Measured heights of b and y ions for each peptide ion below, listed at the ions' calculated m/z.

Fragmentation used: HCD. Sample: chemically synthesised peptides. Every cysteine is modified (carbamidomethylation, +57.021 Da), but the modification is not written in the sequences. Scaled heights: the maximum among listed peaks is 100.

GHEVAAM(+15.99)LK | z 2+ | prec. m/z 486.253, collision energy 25
147.113 16 "y1", 195.088 100 "b2"
260.197 10 "y2", 324.130 48 "b3"
356.658 4 "b7(2+)", 407.232 6 "y3"
423.199 16 "b4", 457.742 16 "y8(2+)"
478.269 11 "y4", 494.236 7 "b5"
549.307 26 "y5", 565.273 5 "b6"
648.375 45 "y6", 712.308 8 "b7"
777.417 91 "y7", 825.392 5 "b8"

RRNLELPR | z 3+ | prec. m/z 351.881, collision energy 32
136.589 3 "y2(2+)", 157.108 20 "b2(2+)"
175.119 54 "y1", 214.130 16 "b3(2+)"
270.672 13 "b4(2+)", 272.172 77 "y2"
313.210 11 "b2", 335.193 100 "b5(2+)"
385.256 60 "y3", 391.735 35 "b6(2+)"
449.267 24 "y7(2+)", 514.298 38 "y4"
540.336 4 "b4", 627.382 17 "y5"
669.379 7 "b5", 741.425 10 "y6"

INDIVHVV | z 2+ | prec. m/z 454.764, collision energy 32
118.086 9 "y1", 217.155 9 "y2"
228.134 23 "b2", 343.161 48 "b3"
346.690 5 "b6(2+)", 354.214 100 "y3"
453.282 37 "y4", 456.245 3 "b4"
555.314 2 "b5", 566.366 13 "y5"
681.393 25 "y6", 795.436 49 "y7"

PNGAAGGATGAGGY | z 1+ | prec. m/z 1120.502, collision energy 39
182.081 13 "y1", 212.103 49 "b2"
239.103 9 "y2", 269.124 100 "b3"
296.124 9 "y3", 340.162 48 "b4"
367.161 5 "y4", 411.199 6 "b5"
424.183 4 "y5", 468.220 8 "b6"
525.230 8 "y6", 596.279 3 "b8"

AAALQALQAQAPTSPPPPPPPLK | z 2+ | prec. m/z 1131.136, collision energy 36
143.081 9 "b2", 147.113 3 "y1"
214.119 32 "b3", 260.197 2 "y2"
327.203 22 "b4", 357.250 15 "y3"
454.302 61 "y4", 526.298 31 "b6"
551.355 100 "y5", 639.382 12 "b7"
648.408 93 "y6", 712.401 1 "y14(2+)"
745.461 100 "y7", 767.441 6 "b8"
838.478 7 "b9", 842.513 30 "y8"
939.566 32 "y9", 1026.598 5 "y10"
1037.574 3 "b11", 1127.646 3 "y11"
1224.699 21 "y12", 1295.736 9 "y13"
1423.794 2 "y14", 1494.832 3 "y15"
1622.890 1 "y16"